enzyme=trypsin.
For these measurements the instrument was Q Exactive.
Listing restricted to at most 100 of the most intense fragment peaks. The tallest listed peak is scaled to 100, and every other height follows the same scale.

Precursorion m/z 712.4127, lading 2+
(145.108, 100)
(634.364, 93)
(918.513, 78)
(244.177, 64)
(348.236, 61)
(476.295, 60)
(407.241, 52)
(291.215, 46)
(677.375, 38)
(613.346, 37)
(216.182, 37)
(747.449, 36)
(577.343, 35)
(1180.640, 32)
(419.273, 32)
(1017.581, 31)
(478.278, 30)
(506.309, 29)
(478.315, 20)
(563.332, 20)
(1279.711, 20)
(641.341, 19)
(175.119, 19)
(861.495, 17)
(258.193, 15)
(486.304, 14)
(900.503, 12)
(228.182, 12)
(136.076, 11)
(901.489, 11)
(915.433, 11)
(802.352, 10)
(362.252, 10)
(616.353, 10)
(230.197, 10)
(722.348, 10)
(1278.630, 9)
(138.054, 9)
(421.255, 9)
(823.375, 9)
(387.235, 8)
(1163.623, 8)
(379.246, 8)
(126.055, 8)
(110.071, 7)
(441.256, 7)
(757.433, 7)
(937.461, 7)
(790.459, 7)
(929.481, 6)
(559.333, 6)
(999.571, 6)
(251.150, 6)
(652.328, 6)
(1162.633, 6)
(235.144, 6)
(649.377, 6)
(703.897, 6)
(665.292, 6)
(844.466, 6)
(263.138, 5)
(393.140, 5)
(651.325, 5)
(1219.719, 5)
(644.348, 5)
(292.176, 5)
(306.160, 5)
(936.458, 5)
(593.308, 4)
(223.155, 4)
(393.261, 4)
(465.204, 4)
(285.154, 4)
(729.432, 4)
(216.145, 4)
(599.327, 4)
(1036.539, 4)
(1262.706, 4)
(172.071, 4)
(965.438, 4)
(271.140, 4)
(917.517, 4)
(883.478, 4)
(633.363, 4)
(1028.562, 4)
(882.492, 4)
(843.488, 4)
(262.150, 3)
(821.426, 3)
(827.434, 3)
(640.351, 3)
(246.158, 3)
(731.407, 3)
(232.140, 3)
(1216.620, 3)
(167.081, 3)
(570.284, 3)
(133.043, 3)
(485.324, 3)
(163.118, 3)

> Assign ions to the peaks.
y1 +K(itraq4): 291.215
y2 +G: 348.236
y3 +A: 419.273
y4 +G: 476.295
y5 +T: 577.343
y6 +G: 634.364
y7 +L: 747.449
y8 +N: 861.495
y9 +G: 918.513
y10 +V: 1017.581
y11 +Y: 1180.640
b1 +(itraq4)-V: 244.177
b2 +Y: 407.241
b3 +V: 506.309
b4 +G: 563.332
b5 +N: 677.375
b6 +L: 790.459
y5-H2O: 559.333
y6-H2O: 616.353
y7-H2O: 729.432
y8-H2O: 843.488
y8-NH3: 844.466
y9-H2O: 900.503
y9-NH3: 901.489
y10-H2O: 999.571
y11-H2O: 1162.633
y11-NH3: 1163.623
a1: 216.182
a2: 379.246
a3: 478.315
a5: 649.377
precursor-NH3²⁺: 703.897
internal-GN: 172.071
internal-YV-CO: 235.144
internal-YV: 263.138
internal-VGN: 271.140
internal-GNL: 285.154
Y immonium: 136.076
cleaved tag: 145.108

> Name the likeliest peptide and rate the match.
(itraq4)-VYVGNLGTGAGK(itraq4)
ID confidence: 99%